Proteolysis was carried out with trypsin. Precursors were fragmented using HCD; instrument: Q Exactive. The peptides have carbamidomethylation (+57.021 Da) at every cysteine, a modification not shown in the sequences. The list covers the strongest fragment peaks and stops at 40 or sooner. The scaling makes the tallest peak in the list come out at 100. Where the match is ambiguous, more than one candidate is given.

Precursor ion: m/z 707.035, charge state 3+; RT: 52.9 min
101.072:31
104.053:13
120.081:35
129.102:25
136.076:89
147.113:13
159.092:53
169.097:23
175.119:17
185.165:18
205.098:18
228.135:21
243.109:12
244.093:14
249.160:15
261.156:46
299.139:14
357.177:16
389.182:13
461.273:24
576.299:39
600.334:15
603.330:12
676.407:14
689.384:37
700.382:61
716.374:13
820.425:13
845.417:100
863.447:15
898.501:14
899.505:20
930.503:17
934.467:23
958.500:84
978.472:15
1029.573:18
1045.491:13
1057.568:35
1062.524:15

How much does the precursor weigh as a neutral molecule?
From (m/z − 1.00728) × 3 we get 2118.083 Da.

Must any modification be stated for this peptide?
Modifications to report: none.

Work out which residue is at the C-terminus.
Lysine, K.

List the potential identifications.
1. IGRPEYELVQNMIDTVNK	confident

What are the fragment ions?
y1 147.113; y2 261.156; y4 461.273; y5 576.299; y6 689.384; y7 820.425; y8 934.467; y9 1062.524; b6 716.374; b7 845.417; b8 958.500; b9 1057.568; y1-18 129.102; y9-17 1045.491; b17-17^2 978.472; a8 930.503; a9 1029.573; VQ internal 228.135; QN internal 243.109; immonium Q 101.072; immonium M 104.053; immonium Y 136.076

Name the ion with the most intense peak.
At m/z 845.417: b7, corresponding to the first 7 residues (IGRPEYE), charge 1+.

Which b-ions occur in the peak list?
b6, b7, b8 and b9.

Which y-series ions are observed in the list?
y1, y2, y4, y5, y6, y7, y8 and y9.

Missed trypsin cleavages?
Missed sites: 0.